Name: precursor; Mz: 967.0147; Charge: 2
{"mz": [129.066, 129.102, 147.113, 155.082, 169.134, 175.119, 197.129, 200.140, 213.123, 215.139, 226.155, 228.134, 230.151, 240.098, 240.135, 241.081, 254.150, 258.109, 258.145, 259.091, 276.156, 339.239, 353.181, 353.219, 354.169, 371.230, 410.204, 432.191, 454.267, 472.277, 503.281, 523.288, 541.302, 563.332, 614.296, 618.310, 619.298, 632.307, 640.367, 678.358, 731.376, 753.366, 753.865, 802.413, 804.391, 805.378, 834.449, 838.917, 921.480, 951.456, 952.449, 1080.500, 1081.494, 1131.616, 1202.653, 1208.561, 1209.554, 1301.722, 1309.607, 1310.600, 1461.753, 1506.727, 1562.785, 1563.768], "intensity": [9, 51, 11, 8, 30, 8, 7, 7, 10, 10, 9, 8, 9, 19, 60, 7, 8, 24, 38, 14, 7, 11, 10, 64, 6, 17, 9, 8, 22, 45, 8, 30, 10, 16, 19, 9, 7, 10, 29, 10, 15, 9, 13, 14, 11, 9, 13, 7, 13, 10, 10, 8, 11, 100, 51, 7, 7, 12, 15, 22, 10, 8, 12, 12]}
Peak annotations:
mz,ion
1131.616,y10
353.219,b3-H2O
240.135,b2-H2O
1202.653,y11
129.102,a1
472.277,b4
258.145,b2
454.267,b4-H2O
614.296,b5-H2O
371.230,b3
563.332,y4
731.376,b6
802.413,b7
834.449,y7
921.480,y8
1301.722,y12
1461.753,y13
678.358,y5
632.307,b5
215.139,int TL
230.151,a2
432.191,int TC(+57.02)VA
175.119,y1
197.129,int TL-H2O
Shortlist:
1. (+57.02)-VTLTC(+57.02)VAPLSGVDFQLR - more likely than not, 75%

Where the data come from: The sample originates from Homo sapiens. Experimental condition: material: blood plasma; clinical group: intubated premature infant with lung injury. Digested with trypsin. Spectra from Q Exactive, fragmentation method HCD.